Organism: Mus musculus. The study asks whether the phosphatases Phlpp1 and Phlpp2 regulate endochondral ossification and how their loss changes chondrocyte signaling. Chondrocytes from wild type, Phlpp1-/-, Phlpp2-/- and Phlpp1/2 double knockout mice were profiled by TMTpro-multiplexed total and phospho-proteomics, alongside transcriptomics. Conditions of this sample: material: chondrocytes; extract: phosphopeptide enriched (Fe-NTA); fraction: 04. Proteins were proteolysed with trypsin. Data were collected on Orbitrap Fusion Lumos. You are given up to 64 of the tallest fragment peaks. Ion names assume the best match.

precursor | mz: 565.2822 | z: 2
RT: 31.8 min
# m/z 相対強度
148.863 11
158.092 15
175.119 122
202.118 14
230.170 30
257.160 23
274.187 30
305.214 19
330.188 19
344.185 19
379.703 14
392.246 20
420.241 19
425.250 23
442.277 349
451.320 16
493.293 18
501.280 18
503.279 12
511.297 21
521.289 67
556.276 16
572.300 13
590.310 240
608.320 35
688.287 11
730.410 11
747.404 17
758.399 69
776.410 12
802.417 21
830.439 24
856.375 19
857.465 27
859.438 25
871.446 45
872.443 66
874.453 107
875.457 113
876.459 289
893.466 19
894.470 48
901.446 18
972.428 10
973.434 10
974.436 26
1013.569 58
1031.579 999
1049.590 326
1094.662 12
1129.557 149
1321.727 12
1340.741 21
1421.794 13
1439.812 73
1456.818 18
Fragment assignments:
ion	m/z
y4	442.277
b3-H3PO4	590.310
prec	1129.557
y1	175.119
b5-H3PO4	758.399
b2	521.289
y2	274.187
b6-H3PO4	857.465
y4-NH3	425.250
y2-NH3	257.160
y5-H3PO4	511.297
b1	392.246
cleaved tag	305.214
b5	856.375
a2	493.293
prec-H2O++	556.276
y1-NH3	158.092
b2-H2O	503.279
b3	688.287
Proposed sequence: [+304.2071]-SES[+79.9663]PAVR
Match probability: 99%
Theoretical neutral mass: 1128.5501 Da
Precursor mass error: -0.2 ppm
Explained intensity: 32%
Bonds covered: 5 of 6
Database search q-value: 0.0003
Protein: DNA (cytosine-5)-methyltransferase 3B (Dnmt3b, O88509)
Location: 114-120
Taxon: Mus musculus
Precursor neutral mass: 1128.550 Da